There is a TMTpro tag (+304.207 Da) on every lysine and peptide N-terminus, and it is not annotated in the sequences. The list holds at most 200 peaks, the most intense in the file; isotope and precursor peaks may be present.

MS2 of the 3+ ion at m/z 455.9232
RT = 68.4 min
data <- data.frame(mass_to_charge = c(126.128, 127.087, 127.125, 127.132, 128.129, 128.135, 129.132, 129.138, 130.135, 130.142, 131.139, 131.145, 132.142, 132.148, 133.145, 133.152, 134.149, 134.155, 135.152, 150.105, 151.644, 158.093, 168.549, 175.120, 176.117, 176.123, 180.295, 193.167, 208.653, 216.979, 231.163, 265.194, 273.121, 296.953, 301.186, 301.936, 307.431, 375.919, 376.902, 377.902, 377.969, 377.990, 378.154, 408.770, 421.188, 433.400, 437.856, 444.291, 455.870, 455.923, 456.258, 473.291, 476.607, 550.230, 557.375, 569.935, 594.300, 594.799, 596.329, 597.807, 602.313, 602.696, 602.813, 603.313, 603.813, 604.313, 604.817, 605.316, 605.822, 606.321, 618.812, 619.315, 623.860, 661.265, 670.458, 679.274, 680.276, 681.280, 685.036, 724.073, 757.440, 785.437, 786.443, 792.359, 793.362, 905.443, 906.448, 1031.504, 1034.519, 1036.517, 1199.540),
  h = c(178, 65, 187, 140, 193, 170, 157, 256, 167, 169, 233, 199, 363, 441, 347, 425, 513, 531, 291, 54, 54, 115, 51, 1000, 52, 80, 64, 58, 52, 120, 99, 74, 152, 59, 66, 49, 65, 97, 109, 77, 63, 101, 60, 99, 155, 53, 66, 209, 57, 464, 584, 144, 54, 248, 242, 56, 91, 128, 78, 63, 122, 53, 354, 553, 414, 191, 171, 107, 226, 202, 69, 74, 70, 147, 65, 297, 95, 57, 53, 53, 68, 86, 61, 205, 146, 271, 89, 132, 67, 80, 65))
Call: RIIEEMDR
Probability correct: 99%
Could also be: none in contention
Modifications: only the fixed ones; Formula: C51[13C]7H101N15[15N]2O18S; Calculated mass: 1364.7407 Da; Backbone bonds with an ion: 6 of 7; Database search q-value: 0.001; Taxon: Mus musculus; Observed mass: 1364.748 Da; Order not fixed by the main ion series: M6-D7
Ion assignments: y1 (175.12) | y3 (421.19) | y4 (550.23) | y5 (679.27) | y6 (792.36) | y7 (905.44) | b1^2 (231.16) | b4^2 (408.77) | b5^2 (473.29) | b7^2 (596.33) | y1-17 (158.09) | y2-17 (273.12) | y5-18 (661.27) | b2-17 (557.38) | b3-17 (670.46) | precursor^3 (455.92) | reporter ion (126.13) | reporter ion (127.13) | reporter ion (127.13) | reporter ion (128.13) | reporter ion (128.14) | reporter ion (129.13) | reporter ion (129.14) | reporter ion (130.14) | reporter ion (130.14) | reporter ion (131.14) | reporter ion (131.15) | reporter ion (132.14) | reporter ion (132.15) | reporter ion (133.15) | reporter ion (133.15) | reporter ion (134.15) | reporter ion (134.16) | reporter ion (135.15) | y1 isotope (176.12) | precursor^3 isotope (456.26) | y5 isotope (680.28) | y5 2nd isotope (681.28) | y6 isotope (793.36) | y7 isotope (906.45)

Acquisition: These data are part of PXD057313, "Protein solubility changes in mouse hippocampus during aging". The biological source of the sample is Mus musculus. Recorded for this sample: run type: fraction series; material: hippocampus; fraction: 34. Digestion was done with trypsin. MS instrument: Orbitrap Exploris 480 | fragmentation: HCD.